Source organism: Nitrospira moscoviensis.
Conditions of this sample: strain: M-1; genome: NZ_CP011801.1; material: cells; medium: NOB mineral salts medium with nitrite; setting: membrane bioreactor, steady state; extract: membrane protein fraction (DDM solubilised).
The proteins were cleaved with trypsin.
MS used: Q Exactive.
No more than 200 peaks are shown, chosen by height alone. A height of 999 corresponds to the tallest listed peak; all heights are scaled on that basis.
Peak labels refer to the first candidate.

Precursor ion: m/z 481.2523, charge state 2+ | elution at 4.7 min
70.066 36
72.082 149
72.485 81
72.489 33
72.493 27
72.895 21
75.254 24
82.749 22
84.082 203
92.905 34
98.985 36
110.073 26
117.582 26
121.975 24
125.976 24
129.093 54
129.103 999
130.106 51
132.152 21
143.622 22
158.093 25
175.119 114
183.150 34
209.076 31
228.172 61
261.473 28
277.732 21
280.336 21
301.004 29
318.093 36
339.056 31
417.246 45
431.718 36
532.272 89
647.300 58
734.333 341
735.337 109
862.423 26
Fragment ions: 175.119 (y1 +R), 417.246 (y3 +LE), 532.272 (y4 +D), 647.300 (y5 +D), 734.333 (y6 +S), 862.423 (y7 +K), 431.718 (y7++), 228.172 (b2 +VK), 158.093 (y1-NH3), 318.093 (int(SDD)), 72.082 (immonium V), 84.082 (immonium K-NH3), 735.337 (y6 isotope)
Best hit: VKSDDLER
Estimated confidence: high
Formula: C39H68N12O16
Precursor error: +2.5 ppm
Explained intensity: 42%
Cleavages seen: 6 of 7
Protein's organism: Nitrospira moscoviensis
Stretches of unproven order: L6-E7